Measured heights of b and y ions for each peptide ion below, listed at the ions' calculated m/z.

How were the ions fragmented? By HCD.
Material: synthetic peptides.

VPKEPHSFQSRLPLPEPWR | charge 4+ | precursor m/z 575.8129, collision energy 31
175.119 = 71 "y1"
197.128 = 89 "b2"
229.629 = 36 "y3++"
325.223 = 36 "b3"
342.677 = 196 "y5++"
344.692 = 54 "b6++"
388.208 = 18 "b7++"
454.266 = 161 "b4"
458.251 = 375 "y3"
460.258 = 18 "y11+++"
469.589 = 54 "b12+++"
501.940 = 36 "b13+++"
525.772 = 18 "b9++"
539.635 = 89 "b14+++"
583.978 = 161 "y14+++"
587.294 = 89 "y4"
616.329 = 518 "y15+++"
625.854 = 71 "y10++"
647.339 = 36 "b11++"
659.343 = 54 "y16+++"
684.346 = 339 "y5"
688.378 = 18 "b6"
689.883 = 161 "y11++"
702.041 = 428 "y17+++"
734.392 = 1000 "y18+++"
763.417 = 161 "y12++"
806.933 = 357 "y13++"
808.949 = 54 "b14++"
875.463 = 36 "y14++"
894.483 = 36 "y7"
923.989 = 339 "y15++"
988.510 = 107 "y16++"

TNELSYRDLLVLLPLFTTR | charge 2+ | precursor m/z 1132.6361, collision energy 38
175.119 = 1000 "y1"
216.098 = 490 "b2"
276.167 = 130 "y2"
345.140 = 600 "b3"
377.214 = 190 "y3"
458.225 = 150 "b4"
652.846 = 110 "b11++"
734.420 = 570 "y6"
847.504 = 210 "y7"
864.421 = 120 "b7"
960.588 = 450 "y8"
979.448 = 200 "b8"
1059.656 = 250 "y9"
1092.532 = 180 "b9"
1172.740 = 200 "y10"
1205.616 = 260 "b10"
1285.824 = 290 "y11"
1304.684 = 290 "b11"
1400.851 = 290 "y12"
1417.769 = 260 "b12"
1530.853 = 250 "b13"

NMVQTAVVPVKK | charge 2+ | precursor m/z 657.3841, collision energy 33
147.113 = 80 "y1"
246.091 = 830 "b2"
275.208 = 170 "y2"
345.159 = 590 "b3"
374.276 = 20 "y3"
471.329 = 1000 "y4"
473.218 = 40 "b4"
485.308 = 30 "y9++"
534.842 = 70 "y10++"
570.397 = 200 "y5"
574.265 = 30 "b5"
600.363 = 10 "y11++"
645.302 = 30 "b6"
669.466 = 160 "y6"
740.503 = 250 "y7"
744.371 = 50 "b7"
841.551 = 470 "y8"
843.439 = 20 "b8"
969.609 = 440 "y9"
1068.678 = 270 "y10"

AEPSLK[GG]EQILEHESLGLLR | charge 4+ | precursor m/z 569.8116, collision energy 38
175.119 = 340 "y1"
201.087 = 730 "b2"
288.203 = 130 "y2"
298.140 = 20 "b3"
370.701 = 30 "b6++"
401.287 = 80 "y3"
458.309 = 590 "y4"
462.767 = 800 "y8++"
527.288 = 150 "y9++"
571.393 = 240 "y5"
583.830 = 350 "y10++"
593.664 = 30 "y14+++"
612.335 = 30 "b10++"
631.358 = 60 "y15+++"
640.372 = 220 "y11++"
658.425 = 1000 "y6"
692.720 = 200 "y17+++"
704.401 = 70 "y12++"
740.394 = 40 "b6"
768.923 = 180 "y13++"
787.467 = 910 "y7"
889.992 = 150 "y14++"
924.526 = 640 "y8"
946.534 = 50 "y15++"
990.050 = 100 "y16++"
1053.569 = 440 "y9"
1166.653 = 290 "y10"
1279.737 = 80 "y11"
1407.795 = 50 "y12"
1536.838 = 60 "y13"

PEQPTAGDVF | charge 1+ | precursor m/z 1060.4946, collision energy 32
227.103 = 340 "b2"
265.155 = 20 "y2"
355.161 = 1000 "b3"
452.214 = 50 "b4"
508.240 = 50 "y5"
624.299 = 160 "b6"
681.320 = 50 "b7"
706.341 = 670 "y7"
796.347 = 250 "b8"
834.399 = 40 "y8"
895.416 = 110 "b9"

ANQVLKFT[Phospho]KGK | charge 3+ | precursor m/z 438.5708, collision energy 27
147.113 = 490 "y1"
186.087 = 620 "b2"
204.134 = 310 "y2"
314.146 = 360 "b3"
394.707 = 250 "y6++"
451.249 = 1000 "y7++"
500.783 = 1000 "y8++"
564.812 = 590 "y9++"
621.834 = 470 "y10++"
660.312 = 180 "y5"
788.407 = 130 "y6"
901.491 = 140 "y7"

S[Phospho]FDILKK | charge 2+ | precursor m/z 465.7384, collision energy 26
147.113 = 550 "y1"
275.208 = 260 "y2"
308.705 = 50 "y5++"
315.074 = 80 "b2"
382.239 = 340 "y6++"
388.292 = 280 "y3"
430.101 = 110 "b3"
501.376 = 610 "y4"
543.185 = 90 "b4"
616.403 = 1000 "y5"
763.471 = 210 "y6"

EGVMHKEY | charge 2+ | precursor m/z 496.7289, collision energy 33
182.081 = 1000 "y1"
187.071 = 420 "b2"
286.140 = 180 "b3"
288.642 = 140 "y4++"
311.124 = 40 "y2"
341.671 = 40 "b6++"
354.163 = 340 "y5++"
403.697 = 130 "y6++"
406.192 = 280 "b7++"
432.208 = 300 "y7++"
439.219 = 700 "y3"
554.239 = 70 "b5"
576.278 = 880 "y4"
682.334 = 150 "b6"
707.318 = 420 "y5"
806.387 = 50 "y6"
811.377 = 220 "b7"
863.408 = 90 "y7"

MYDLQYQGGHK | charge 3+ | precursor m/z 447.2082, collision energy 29
147.113 = 150 "y1"
284.172 = 140 "y2"
295.111 = 100 "b2"
345.172 = 60 "y6++"
398.215 = 610 "y4"
409.201 = 140 "y7++"
410.138 = 420 "b3"
465.743 = 130 "y8++"
523.257 = 170 "y9++"
526.273 = 310 "y5"
604.788 = 140 "y10++"
651.281 = 60 "b5"
689.337 = 1000 "y6"
817.395 = 270 "y7"
930.479 = 160 "y8"
1045.506 = 100 "y9"

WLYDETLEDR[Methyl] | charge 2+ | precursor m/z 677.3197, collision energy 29
189.135 = 50 "y1"
300.171 = 240 "b2"
304.162 = 50 "y2"
433.204 = 60 "y3"
446.206 = 10 "y7++"
463.234 = 30 "b3"
527.738 = 20 "y8++"
546.288 = 70 "y4"
647.336 = 150 "y5"
776.378 = 130 "y6"
891.405 = 290 "y7"
1054.469 = 1000 "y8"
1167.553 = 160 "y9"

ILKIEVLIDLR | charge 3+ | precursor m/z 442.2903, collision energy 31
175.119 = 140 "y1"
227.175 = 60 "b2"
258.661 = 40 "y4++"
288.203 = 1000 "y2"
299.202 = 20 "b5++"
315.203 = 10 "y5++"
348.736 = 20 "b6++"
355.270 = 60 "b3"
403.230 = 450 "y3"
468.354 = 50 "b4"
516.314 = 500 "y4"
549.848 = 80 "y9++"
597.397 = 140 "b5"
606.390 = 30 "y10++"
629.398 = 260 "y5"
696.465 = 280 "b6"
728.466 = 80 "y6"
809.549 = 70 "b7"
857.509 = 120 "y7"
970.593 = 160 "y8"

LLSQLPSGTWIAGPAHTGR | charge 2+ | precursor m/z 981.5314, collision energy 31
175.119 = 30 "y1"
227.175 = 180 "b2"
314.207 = 10 "b3"
333.188 = 60 "y3"
442.266 = 200 "b4"
470.247 = 60 "y4"
555.350 = 70 "b5"
638.337 = 70 "y6"
695.358 = 210 "y7"
704.360 = 180 "y14++"
760.902 = 50 "y15++"
766.395 = 240 "y8"
868.447 = 50 "y17++"
879.480 = 140 "y9"
1065.559 = 110 "y10"
1166.607 = 30 "y11"
1223.628 = 60 "y12"
1310.660 = 70 "y13"
1407.713 = 1000 "y14"
1520.797 = 70 "y15"